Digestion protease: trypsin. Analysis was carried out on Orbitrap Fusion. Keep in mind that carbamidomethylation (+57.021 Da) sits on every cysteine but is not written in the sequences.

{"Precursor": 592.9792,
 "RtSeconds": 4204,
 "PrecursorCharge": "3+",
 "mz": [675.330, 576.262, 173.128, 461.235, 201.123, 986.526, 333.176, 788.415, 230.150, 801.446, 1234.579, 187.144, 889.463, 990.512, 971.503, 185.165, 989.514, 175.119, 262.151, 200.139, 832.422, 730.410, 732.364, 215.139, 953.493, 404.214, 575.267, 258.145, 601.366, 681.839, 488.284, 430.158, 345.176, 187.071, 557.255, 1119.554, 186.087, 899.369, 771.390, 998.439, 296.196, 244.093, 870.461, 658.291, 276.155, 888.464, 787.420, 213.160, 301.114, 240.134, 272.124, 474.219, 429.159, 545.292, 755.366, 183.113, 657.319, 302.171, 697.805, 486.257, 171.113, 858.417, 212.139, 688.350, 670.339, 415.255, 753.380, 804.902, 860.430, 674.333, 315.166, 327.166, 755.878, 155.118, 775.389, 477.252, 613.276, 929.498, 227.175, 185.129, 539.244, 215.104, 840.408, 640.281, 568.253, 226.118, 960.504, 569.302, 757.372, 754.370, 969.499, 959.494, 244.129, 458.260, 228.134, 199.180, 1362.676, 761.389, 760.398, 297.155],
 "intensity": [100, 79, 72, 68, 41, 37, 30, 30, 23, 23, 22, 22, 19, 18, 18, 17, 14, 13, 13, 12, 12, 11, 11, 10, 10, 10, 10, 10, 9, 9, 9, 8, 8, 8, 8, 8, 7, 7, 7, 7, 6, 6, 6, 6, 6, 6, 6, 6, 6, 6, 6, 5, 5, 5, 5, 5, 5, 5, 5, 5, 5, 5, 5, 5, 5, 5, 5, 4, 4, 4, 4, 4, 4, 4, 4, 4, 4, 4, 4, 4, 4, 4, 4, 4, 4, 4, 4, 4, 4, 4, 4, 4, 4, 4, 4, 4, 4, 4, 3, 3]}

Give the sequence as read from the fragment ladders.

With m/z 592.9792 and charge 3+, the precursor has a neutral mass of 1775.916 Da.

y ions in order from the C-terminus, measured from water plus a proton (19.018):
y2 276.155: +257.137 = possibly E + K, or R + T (order not shown)
y3 333.176: +57.021 = G
y4 404.214: +71.038 = A
y5 461.235: +57.021 = G
y6 576.262: +115.027 = D
y7 675.330: +99.068 = V
y8 788.415: +113.085 = L/I
y9 889.463: +101.048 = T
y10 990.512: +101.049 = T
y11 1119.554: +129.042 = E
y12 1234.579: +115.025 = D
y13 1362.676: +128.097 = K
From the final y ion to the full peptide (MH+): 414.25 = unidentified residues

b series, reading in from the N-terminus, initial value a proton (1.007):
b2 201.123: +200.116 = possibly L/I + S, or T + V (order not shown)
b4 415.255: +214.132 = possibly L/I + T (order not shown)
b ion 787.420: +372.165 = a mass that would fit W + W
b ion 888.464: +101.044 = T
b ion 989.514: +101.050 = T

Sequence with mass gaps: [200.116][214.132]KDETTLVDGAG[257.137]. L = Leu or Ile.

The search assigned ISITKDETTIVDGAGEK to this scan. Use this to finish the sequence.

- IS: calculated 200.116, observed 200.116
- IT: calculated 214.132, observed 214.132
- EK: calculated 257.138, observed 257.137
Its calculated mass is 1775.915 Da, and the precursor gives 1775.916.

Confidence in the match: confident
Explained peaks:
a(2)+	173.128
b(2)-H2O+	183.113
IV-CO internal	185.165
GAG internal	186.087
GE internal	187.071
IT-CO internal	187.144
b(2)+	201.123
TK-H2O internal	212.139
IV internal	213.160
VD internal	215.104
IT internal	215.139
TK internal	230.150
DGA internal	244.093
KD internal	244.129
y(2)-H2O+	258.145
VDG internal	272.124
y(2)+	276.155
b(3)-H2O+	296.196
DGAG internal	301.114
SIT internal	302.171
y(3)-H2O+	315.166
TKD-H2O internal	327.166
y(3)+	333.176
TKD internal	345.176
y(4)+	404.214
b(4)+	415.255
ITKD internal	458.260
y(5)+	461.235
TKDE internal	474.219
b(9)-H2O++	486.257
y(6)+	576.262
y(7)-H2O+	657.319
y(7)+	675.330
y(13)++	681.839
y(14)++	732.364
y(8)-NH3+	771.390
b(7)+	787.420
y(8)+	788.415
y(16)++	832.422
b(8)-H2O+	870.461
b(8)+	888.464
y(9)+	889.463
b(9)-H2O+	971.503
b(9)+	989.514
y(10)+	990.512
y(11)+	1119.554
y(12)+	1234.579
y(13)+	1362.676
Looks chimeric with: SIGQAEIALER [z=2] - y(1)+ 175.119, y(4)+ 488.284, y(5)+ 601.366, y(6)+ 730.410, y(7)+ 801.446, y(8)+ 929.498, y(9)+ 986.526